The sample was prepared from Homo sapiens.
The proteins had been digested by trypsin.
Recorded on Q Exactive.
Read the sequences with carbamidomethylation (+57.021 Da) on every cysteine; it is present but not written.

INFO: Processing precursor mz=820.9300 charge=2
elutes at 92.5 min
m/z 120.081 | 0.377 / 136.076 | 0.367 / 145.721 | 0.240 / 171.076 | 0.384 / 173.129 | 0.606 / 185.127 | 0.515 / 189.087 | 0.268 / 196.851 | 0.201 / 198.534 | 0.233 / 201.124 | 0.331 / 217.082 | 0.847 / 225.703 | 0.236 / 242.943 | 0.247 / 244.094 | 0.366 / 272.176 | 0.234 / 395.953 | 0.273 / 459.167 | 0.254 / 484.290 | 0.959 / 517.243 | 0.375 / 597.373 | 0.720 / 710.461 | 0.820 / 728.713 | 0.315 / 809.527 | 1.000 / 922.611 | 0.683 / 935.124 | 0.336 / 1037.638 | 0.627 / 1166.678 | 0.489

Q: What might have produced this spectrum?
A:
  TDSGNEDLVIIWLR[+10.0083], near certain, 99%

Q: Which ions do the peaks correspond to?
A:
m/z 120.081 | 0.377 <?> / 136.076 | 0.367 <?> / 145.721 | 0.240 <?> / 171.076 | 0.384 <?> / 173.129 | 0.606 <?> / 185.127 | 0.515 <y1> / 189.087 | 0.268 <a2> / 196.851 | 0.201 <?> / 198.534 | 0.233 <?> / 201.124 | 0.331 <?> / 217.082 | 0.847 <b2> / 225.703 | 0.236 <?> / 242.943 | 0.247 <?> / 244.094 | 0.366 <int(NE)> / 272.176 | 0.234 <?> / 395.953 | 0.273 <?> / 459.167 | 0.254 <?> / 484.290 | 0.959 <y3> / 517.243 | 0.375 <?> / 597.373 | 0.720 <y4> / 710.461 | 0.820 <y5> / 728.713 | 0.315 <?> / 809.527 | 1.000 <y6> / 922.611 | 0.683 <y7> / 935.124 | 0.336 <?> / 1037.638 | 0.627 <y8> / 1166.678 | 0.489 <y9>

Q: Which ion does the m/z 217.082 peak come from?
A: m/z 217.082, ion b2, the first 2 residues (TD), charge 1+.

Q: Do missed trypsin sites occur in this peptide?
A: No.

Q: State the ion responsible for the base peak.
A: mz=809.527; ion=y6; description=the last 6 residues (VIIWLR), charge 1+

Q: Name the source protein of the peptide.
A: Regulator of nonsense transcripts 1 (UPF1, Q92900), residues 350 to 363.